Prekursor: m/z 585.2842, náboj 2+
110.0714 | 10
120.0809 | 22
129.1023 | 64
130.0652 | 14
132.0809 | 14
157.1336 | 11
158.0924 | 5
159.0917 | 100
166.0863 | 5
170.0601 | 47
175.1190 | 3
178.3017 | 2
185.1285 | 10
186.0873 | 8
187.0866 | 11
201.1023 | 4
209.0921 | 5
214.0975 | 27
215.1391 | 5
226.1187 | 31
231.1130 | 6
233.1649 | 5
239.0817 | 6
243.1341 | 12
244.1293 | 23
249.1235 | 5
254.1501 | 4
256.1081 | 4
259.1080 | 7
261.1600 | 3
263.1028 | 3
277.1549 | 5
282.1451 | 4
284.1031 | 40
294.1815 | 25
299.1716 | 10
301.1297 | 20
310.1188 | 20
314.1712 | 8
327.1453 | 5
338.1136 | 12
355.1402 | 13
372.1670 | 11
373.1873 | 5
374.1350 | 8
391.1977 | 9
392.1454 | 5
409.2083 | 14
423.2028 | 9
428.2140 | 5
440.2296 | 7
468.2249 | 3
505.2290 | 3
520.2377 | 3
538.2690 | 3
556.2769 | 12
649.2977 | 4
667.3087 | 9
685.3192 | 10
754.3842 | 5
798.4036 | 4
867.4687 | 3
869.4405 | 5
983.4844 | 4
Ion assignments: 166.0863 (y1), 294.1815 (y2), 409.2083 (y3), 556.2769 (y4), 685.3192 (y5), 798.4036 (y6), 869.4405 (y7), 983.4844 (y8), 301.1297 (b2), 372.1670 (b3), 277.1549 (y2-NH3), 391.1977 (y3-H2O), 538.2690 (y4-H2O), 667.3087 (y5-H2O), 284.1031 (b2-NH3), 355.1402 (b3-NH3), 468.2249 (b4-NH3), 157.1336 (internal-AI-CO), 158.0924 (internal-NA-CO), 185.1285 (internal-AI), 186.0873 (internal-NA), 215.1391 (internal-IE-CO), 243.1341 (internal-IE), 244.1293 (internal-DK), 263.1028 (internal-FD), 299.1716 (internal-NAI), 314.1712 (internal-AIE), 374.1350 (internal-EFD-H2O), 392.1454 (internal-EFD), 428.2140 (internal-NAIE), 505.2290 (internal-IEFD), 520.2377 (internal-EFDK), 120.0809 (immonium F), 159.0917 (immonium W)
Ranked matches:
1. WNAIEFDKF - 99%
Modified residues: none | Monoisotopic mass: 1168.5553 Da | Error: -1.2 ppm | Matched intensity: 56% | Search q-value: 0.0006 | Protein: Tyrosinase copper-binding domain-containing protein (O3P69_015327, A0AAW0T3R8) | Observed mass: 1168.554 Da | Specificity: one end was not made by the enzyme | Residues whose order the peaks leave open: none

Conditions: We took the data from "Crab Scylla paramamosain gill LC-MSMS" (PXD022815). The sample analysed here came from Scylla paramamosain. The sample was digested using trypsin. The fragmentation method was HCD, and the measurements were made on Orbitrap Fusion Lumos.